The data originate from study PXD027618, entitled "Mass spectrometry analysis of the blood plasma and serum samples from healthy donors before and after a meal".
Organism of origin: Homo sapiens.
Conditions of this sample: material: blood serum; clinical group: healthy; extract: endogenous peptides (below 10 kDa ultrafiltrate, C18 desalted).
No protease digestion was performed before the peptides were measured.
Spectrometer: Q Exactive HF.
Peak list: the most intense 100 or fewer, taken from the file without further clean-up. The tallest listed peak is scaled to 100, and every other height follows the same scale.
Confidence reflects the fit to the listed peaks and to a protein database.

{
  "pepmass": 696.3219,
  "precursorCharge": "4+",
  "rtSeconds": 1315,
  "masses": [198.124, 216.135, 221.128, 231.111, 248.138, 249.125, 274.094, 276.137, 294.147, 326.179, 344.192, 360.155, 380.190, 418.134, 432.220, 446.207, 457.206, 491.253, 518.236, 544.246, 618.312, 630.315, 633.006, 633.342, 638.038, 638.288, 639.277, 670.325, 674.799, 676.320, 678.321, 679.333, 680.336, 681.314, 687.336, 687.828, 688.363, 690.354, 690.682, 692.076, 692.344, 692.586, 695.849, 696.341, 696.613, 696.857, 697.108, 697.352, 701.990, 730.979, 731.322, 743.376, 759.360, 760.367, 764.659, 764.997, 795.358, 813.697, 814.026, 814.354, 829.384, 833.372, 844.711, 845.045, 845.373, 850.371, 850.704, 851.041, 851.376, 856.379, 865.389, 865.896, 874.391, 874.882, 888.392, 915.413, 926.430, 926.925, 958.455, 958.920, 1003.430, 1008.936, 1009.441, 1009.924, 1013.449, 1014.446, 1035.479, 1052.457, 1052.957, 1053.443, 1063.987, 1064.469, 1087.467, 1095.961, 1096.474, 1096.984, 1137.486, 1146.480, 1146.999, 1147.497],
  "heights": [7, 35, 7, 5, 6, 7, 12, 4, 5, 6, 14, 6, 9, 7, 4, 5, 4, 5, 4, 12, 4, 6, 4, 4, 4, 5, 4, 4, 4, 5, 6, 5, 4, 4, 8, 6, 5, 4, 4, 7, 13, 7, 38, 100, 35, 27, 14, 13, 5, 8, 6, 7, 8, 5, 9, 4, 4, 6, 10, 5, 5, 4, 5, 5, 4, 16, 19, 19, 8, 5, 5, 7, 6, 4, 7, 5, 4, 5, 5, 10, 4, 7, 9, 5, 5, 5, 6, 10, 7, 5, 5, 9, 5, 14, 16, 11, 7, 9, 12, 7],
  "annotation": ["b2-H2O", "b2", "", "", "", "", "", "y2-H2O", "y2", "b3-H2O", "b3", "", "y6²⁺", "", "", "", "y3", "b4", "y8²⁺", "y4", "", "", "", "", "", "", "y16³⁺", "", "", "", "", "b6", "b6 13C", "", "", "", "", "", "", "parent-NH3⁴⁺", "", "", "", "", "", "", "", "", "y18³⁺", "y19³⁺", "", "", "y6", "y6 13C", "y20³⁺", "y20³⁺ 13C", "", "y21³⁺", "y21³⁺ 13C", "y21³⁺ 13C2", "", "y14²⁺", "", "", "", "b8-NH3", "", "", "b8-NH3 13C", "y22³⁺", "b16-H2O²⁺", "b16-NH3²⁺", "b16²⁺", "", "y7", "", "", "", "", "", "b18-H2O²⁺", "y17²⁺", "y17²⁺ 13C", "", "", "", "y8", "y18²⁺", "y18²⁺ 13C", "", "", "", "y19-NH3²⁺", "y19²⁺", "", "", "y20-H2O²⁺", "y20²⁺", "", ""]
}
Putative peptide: SKQFTSSTSYNRGDSTFESKSYKM[+15.9949]
P(correct): 0.99
PTMs: oxidation on M24 | Formula: C118H180N32O44S | Precursor error: +1.2 ppm | Explained intensity: 36% | Cleavages seen: 14 of 23 | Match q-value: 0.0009 | Protein: Fibrinogen alpha chain (FGA, P02671) | Order not fixed by the main ion series: S1-K2, S9-Y10, N11-T16, S19-K20, K23-M24